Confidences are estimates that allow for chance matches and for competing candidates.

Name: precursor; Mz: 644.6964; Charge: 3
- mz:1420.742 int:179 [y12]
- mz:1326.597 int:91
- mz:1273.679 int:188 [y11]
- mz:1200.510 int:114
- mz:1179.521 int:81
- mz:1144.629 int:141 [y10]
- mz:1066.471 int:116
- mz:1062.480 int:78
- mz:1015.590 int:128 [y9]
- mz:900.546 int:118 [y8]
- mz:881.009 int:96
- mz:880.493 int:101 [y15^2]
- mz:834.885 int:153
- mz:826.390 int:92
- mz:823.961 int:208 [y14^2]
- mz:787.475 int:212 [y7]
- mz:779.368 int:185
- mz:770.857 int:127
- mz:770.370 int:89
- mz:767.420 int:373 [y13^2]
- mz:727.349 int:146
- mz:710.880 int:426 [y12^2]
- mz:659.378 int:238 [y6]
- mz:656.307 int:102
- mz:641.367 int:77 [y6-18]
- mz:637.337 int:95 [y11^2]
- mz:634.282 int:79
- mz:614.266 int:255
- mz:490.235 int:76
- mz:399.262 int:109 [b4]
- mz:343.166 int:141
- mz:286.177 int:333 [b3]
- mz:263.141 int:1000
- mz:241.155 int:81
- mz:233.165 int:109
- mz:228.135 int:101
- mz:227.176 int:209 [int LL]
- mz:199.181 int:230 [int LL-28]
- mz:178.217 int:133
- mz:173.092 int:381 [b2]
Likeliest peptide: TALLIFEEDIKGQDLVK
Estimated confidence: almost certain, 99%
Close rivals: none close
PTMs: none; Calculated monoisotopic mass: 1931.0615 Da; Matched intensity: 52%; Cleavages seen: 10 of 16; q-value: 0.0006; Precursor neutral mass: 1931.067 Da; Order not shown by the fragments: T1-A2, G12-K17

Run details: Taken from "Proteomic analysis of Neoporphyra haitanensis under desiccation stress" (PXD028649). Species: Pyropia haitanensis. Protein digestion was performed with trypsin. Measured on Orbitrap Fusion Lumos (HCD).